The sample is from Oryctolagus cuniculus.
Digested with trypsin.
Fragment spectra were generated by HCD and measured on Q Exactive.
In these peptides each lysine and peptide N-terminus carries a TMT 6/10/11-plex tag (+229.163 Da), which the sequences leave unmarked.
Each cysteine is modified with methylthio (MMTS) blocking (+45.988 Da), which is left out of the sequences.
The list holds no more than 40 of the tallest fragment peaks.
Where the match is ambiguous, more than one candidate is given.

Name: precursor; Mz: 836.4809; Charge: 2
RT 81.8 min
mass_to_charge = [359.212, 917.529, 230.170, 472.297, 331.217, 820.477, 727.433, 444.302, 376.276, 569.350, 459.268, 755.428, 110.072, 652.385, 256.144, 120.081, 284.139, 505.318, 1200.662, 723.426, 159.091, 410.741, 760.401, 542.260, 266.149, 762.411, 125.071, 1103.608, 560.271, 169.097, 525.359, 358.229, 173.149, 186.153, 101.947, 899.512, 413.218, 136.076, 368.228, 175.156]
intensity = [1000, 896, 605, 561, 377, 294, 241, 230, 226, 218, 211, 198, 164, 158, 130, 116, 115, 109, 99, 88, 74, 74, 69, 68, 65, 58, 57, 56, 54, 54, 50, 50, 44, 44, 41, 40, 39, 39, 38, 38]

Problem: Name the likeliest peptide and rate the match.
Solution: ELPWPPAFEK - 0.99

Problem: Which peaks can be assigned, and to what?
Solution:
- 359.21: b_1
- 917.53: y_6
- 230.17: tag ion
- 472.30: b_2
- 331.22: a_1
- 820.48: y_5
- 727.43: a_4
- 444.30: a_2
- 376.28: y_1
- 569.35: b_3
- 459.27: y_6^2+
- 755.43: b_4
- 652.39: y_3
- 256.14: internal PW-CO
- 120.08: imm. F
- 284.14: internal PW
- 505.32: y_2
- 1200.66: y_8
- 723.43: y_4
- 159.09: imm. W
- 410.74: y_5^2+
- 542.26: internal PPAFE
- 266.15: internal PPA
- 1103.61: y_7
- 169.10: internal PA
- 899.51: y_6-H2O
- 413.22: internal PPAF